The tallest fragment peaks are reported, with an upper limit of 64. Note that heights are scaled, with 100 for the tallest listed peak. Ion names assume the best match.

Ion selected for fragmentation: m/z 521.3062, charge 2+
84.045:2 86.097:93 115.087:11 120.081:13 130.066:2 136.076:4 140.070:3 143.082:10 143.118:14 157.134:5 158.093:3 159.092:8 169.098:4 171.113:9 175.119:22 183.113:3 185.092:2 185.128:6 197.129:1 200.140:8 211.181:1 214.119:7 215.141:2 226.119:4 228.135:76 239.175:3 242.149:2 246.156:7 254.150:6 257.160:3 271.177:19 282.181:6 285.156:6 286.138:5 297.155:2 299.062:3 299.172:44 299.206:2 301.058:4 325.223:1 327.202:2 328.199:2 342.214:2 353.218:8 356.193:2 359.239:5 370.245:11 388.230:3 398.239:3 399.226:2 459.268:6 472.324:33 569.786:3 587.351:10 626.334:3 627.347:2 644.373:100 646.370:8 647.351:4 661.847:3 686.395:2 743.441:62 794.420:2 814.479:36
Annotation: 86.10 [immonium L/I], 143.12 [internal GL-CO], 157.13 [internal LA-CO], 158.09 [y1-NH3+], 171.11 [internal GL], 175.12 [y1+], 185.13 [internal LA], 200.14 [a3+], 228.14 [b3+], 242.15 [internal GLA], 246.16 [y2+], 271.18 [a4+], 286.14 [internal GDL], 299.17 [b4+], 342.21 [y3-NH3+], 359.24 [y3+], 370.25 [a5+], 398.24 [b5+], 399.23 [y8-NH3++], 472.32 [y4+], 587.35 [y5+], 627.35 [y6-NH3+], 644.37 [y6+], 743.44 [y7+], 814.48 [y8+]
Candidate peptides:
1) GGLAVGDLLAR (confidence 99%)
PTMs: none
Calculated monoisotopic mass: 1040.5978 Da
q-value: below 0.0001
Protein's organism: Frankia alni
Residues whose order the peaks leave open: G1-L3
Probably mixed in: AAAAADPQAFWAAAAR/3 at m/z 520.26, with 143.08 [b2+], 214.12 [b3+], 285.16 [b4+], 356.19 [b5+], 388.23 [y4+], 459.27 [y5+]

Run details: Origin (species): Frankia alni ACN14a. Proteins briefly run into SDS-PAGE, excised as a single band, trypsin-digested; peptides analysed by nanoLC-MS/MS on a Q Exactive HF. Sample conditions: strain: ACN14a. Enzymatic digestion was performed using trypsin.